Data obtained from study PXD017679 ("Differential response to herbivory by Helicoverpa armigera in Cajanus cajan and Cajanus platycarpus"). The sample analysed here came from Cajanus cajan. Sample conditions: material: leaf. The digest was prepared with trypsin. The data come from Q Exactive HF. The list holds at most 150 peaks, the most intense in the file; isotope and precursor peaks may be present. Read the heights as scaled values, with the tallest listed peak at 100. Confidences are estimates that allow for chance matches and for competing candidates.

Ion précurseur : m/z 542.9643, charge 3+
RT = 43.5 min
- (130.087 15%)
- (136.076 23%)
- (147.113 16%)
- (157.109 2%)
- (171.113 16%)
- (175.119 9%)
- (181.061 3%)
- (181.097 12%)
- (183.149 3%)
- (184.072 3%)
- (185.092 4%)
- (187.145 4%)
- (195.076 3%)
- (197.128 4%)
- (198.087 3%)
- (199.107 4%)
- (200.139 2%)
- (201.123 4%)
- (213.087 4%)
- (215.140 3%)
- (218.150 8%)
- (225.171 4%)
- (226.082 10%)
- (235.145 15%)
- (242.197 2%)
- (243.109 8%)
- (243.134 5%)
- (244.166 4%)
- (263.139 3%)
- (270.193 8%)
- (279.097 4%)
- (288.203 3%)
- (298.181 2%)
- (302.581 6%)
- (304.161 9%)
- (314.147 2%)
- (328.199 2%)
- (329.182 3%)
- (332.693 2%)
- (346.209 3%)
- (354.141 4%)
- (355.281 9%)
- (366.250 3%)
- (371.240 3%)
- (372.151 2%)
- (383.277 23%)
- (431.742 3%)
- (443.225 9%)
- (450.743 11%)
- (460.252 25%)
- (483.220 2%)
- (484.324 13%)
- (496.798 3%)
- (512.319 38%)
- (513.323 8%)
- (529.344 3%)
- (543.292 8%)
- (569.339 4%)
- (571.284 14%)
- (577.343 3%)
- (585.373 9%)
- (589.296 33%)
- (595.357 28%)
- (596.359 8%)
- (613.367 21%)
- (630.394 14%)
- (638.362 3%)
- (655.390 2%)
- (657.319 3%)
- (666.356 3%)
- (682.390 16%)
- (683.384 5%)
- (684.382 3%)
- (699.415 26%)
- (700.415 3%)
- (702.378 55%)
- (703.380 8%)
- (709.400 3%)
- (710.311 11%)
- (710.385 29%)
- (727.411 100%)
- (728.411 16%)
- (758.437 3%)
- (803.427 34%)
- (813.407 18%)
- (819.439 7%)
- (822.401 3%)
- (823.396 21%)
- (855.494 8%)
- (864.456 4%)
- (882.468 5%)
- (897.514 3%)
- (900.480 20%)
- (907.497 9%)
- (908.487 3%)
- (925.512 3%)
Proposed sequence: RLLETNPTIENQAK
Estimated confidence: 99%
PTMs: none
Molecular formula: C69H119N21O24
Monoisotopic mass: 1625.8737 Da
Explained intensity: 72%
Protein match: Coatomer subunit alpha-2 (KK1_023071, A0A151T0S4)
Organism: Cajanus cajan
Observed mass: 1625.871 Da
Marked peaks: 130.087 [y1-NH3] | 147.113 [y1] | 171.113 [int(PT-CO)] | 181.097 [int(PT-H2O)] | 187.145 [int(TI-CO)] | 197.128 [int(TI-H2O)] | 199.107 [int(PT)] | 200.139 [y2-H2O] | 201.123 [y2-NH3] | 215.140 [int(TI)] | 218.150 [y2] | 242.197 [a2] | 243.109 [int(NQ)] | 243.134 [int(LE)] | 270.193 [b2] | 298.181 [b5-H2O²⁺] | 314.147 [int(NQA)] | 328.199 [y3-H2O] | 329.182 [y3-NH3] | 346.209 [y3] | 354.141 [int(ENQ-H2O)] | 355.281 [a3] | 366.250 [b3-NH3] | 372.151 [int(ENQ)] | 383.277 [b3] | 443.225 [y4-NH3] | 450.743 [y8²⁺] | 460.252 [y4] | 484.324 [a4] | 512.319 [b4] | 513.323 [b4 13C] | 571.284 [y5-H2O] | 585.373 [a5] | 589.296 [y5] | 595.357 [b5-H2O] | 596.359 [b5-H2O 13C] | 613.367 [b5] | 699.415 [a6] | 700.415 [a6 13C] | 702.378 [y6] | 703.380 [y6 13C] | 709.400 [b6-H2O] | 710.385 [b6-NH3] | 727.411 [b6] | 728.411 [b6 13C] | 803.427 [y7] | 882.468 [y8-H2O] | 897.514 [a8] | 900.480 [y8] | 907.497 [b8-H2O] | 908.487 [b8-NH3] | 925.512 [b8]